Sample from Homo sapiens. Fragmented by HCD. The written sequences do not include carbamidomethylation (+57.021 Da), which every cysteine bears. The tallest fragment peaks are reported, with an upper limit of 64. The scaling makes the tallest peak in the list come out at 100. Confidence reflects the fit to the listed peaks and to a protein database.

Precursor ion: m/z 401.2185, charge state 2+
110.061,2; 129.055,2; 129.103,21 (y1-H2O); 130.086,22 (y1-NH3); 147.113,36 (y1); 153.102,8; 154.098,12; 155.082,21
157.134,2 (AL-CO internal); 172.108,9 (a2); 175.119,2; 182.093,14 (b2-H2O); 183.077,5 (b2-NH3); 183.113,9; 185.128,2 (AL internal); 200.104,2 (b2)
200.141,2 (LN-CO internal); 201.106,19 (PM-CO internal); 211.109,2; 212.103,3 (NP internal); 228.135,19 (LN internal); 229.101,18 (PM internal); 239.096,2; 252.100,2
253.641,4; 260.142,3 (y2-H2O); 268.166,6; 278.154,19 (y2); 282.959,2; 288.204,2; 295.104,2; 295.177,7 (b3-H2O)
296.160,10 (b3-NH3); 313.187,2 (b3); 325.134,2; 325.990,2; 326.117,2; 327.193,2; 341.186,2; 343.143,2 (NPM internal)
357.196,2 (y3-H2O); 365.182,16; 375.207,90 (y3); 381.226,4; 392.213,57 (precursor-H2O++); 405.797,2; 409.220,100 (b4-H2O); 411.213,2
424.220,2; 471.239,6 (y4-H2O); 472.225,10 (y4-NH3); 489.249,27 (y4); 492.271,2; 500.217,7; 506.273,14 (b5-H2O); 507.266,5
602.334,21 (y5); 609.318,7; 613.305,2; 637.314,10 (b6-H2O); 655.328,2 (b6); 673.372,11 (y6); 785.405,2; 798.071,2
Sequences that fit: {"QALNPMK": "near certain"}
Modifications: none
Molecular formula: C34H60N10O10S
Error: +1.2 ppm
Matched intensity: 80%
Bonds covered: 6 of 6
Protein match: Maleylacetoacetate isomerase (GSTZ1, O43708)
Protein's organism: Homo sapiens
Measured neutral mass: 800.422 Da
Order not shown by the fragments: none